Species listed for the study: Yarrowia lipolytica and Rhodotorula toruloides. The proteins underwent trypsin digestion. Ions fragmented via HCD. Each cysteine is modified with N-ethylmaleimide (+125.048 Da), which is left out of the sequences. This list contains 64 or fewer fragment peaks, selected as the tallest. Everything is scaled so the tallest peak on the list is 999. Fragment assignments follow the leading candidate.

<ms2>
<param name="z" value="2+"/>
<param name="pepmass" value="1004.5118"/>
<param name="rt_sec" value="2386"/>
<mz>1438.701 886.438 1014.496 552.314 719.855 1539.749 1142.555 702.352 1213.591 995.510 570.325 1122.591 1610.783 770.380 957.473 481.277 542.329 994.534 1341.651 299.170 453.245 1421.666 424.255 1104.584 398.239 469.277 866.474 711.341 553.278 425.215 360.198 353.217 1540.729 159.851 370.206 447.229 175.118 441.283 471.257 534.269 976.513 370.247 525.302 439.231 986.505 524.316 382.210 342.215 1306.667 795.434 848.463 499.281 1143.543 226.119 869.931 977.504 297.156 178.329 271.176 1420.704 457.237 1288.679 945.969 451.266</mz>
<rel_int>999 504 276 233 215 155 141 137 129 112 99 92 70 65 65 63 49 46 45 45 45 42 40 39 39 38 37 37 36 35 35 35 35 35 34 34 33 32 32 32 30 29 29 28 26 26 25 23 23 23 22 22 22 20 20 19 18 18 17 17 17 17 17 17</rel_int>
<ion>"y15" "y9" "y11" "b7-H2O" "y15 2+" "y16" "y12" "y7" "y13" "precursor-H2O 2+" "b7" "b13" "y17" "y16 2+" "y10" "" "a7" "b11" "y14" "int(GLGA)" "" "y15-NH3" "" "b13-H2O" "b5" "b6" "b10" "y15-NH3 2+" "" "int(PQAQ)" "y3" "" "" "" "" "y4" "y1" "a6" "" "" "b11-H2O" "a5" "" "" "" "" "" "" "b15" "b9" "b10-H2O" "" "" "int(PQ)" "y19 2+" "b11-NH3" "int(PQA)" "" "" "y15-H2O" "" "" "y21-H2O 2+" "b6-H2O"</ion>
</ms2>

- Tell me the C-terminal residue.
  Arginine, R.

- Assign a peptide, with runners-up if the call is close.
  VGLGAATPQAQGAPSPASSGQR
Probability: 0.99